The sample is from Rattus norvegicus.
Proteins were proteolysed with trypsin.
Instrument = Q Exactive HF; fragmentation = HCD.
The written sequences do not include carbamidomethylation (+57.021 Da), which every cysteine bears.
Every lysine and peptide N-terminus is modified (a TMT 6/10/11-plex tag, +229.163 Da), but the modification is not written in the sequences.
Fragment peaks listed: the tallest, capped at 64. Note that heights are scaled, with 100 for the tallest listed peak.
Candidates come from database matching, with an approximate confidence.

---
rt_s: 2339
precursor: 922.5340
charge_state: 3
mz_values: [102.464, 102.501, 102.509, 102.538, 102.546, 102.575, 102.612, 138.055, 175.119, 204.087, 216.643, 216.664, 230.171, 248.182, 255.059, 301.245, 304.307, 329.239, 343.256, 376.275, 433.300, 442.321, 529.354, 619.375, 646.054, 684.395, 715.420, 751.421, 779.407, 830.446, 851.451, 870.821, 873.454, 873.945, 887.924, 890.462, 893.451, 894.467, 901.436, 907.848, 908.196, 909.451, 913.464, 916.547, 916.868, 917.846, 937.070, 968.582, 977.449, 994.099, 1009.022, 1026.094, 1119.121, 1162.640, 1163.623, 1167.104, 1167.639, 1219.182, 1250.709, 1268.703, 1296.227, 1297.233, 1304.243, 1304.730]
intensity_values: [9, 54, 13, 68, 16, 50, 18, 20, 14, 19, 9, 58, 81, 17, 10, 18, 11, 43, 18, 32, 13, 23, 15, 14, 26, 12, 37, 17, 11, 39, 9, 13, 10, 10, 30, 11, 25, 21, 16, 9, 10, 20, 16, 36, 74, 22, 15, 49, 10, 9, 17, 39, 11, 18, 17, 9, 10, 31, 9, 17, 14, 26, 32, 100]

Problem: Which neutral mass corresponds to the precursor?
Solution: The value is 2764.580 Da, the product of (m/z − 1.00728) and 3.

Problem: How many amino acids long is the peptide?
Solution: 16 amino acid residues.

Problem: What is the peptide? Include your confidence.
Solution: VLSADDKTNIKNCWGK
Estimated confidence: 0.99

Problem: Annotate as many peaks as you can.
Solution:
376.28 y1
433.30 y2
619.38 y3
779.41 y4
893.45 y5
1250.71 y6
968.58 y10++
1026.09 y11++
1119.12 y13++
1162.64 y14++
1219.18 y15++
329.24 b1
442.32 b2
529.35 b3
715.42 b5
830.45 b6
937.07 b11++
994.10 b12++
301.25 a1
916.87 precursor-NH3+++
230.17 intact tag